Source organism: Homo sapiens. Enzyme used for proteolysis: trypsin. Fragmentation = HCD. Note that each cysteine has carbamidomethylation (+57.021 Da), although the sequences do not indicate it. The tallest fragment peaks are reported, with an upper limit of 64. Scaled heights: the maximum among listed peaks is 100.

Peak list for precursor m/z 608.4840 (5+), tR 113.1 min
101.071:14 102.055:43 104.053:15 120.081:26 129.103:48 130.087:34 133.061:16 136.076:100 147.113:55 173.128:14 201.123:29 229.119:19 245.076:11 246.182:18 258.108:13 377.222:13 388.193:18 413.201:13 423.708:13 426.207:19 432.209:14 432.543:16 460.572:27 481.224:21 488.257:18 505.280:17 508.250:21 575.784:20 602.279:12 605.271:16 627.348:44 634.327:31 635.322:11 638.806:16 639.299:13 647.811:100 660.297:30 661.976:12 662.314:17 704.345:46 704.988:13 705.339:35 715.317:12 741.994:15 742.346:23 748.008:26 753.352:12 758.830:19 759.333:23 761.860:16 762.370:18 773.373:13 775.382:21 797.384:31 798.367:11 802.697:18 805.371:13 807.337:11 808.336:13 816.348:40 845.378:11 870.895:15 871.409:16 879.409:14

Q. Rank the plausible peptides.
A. ERLLDDRHDSGLDSMKDEEYEQMVK (confidence 0.99)

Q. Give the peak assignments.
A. imm Q at 101.071, a1 at 102.055, imm M at 104.053, y1-H2O at 129.103, y1-NH3 at 130.087, imm Y at 136.076, y1 at 147.113, int. LD-CO at 201.123, int. LD at 229.119, int. DE at 245.076, y2 at 246.182, int. EQ at 258.108, y3 at 377.222, b10+++ at 413.201, b11+++ at 432.209, b11+++ isotope at 432.543, y4-NH3 at 488.257, y4 at 505.280, b13+++ at 508.250, b9++ at 575.784, b5 at 627.348, y5 at 634.327, b11-H2O++ at 638.806, b11-NH3++ at 639.299, b11++ at 647.811, b17+++ at 661.976, b17+++ isotope at 662.314, b12++ at 704.345, b18+++ at 704.988, y11++ at 715.317, b19+++ at 748.008, b13-NH3++ at 753.352, y12++ at 758.830, y12++ isotope at 759.333, b13++ at 761.860, y6 at 797.384, b14++ at 805.371, y13-H2O++ at 807.337, y13++ at 816.348, b21+++ at 845.378, b15++ at 870.895

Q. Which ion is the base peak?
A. That's imm Y at m/z 136.076, in other words the immonium ion of tyrosine.

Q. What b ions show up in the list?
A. b5, b9, b10, b11, b12, b13, b14, b15, b17, b18, b19 and b21.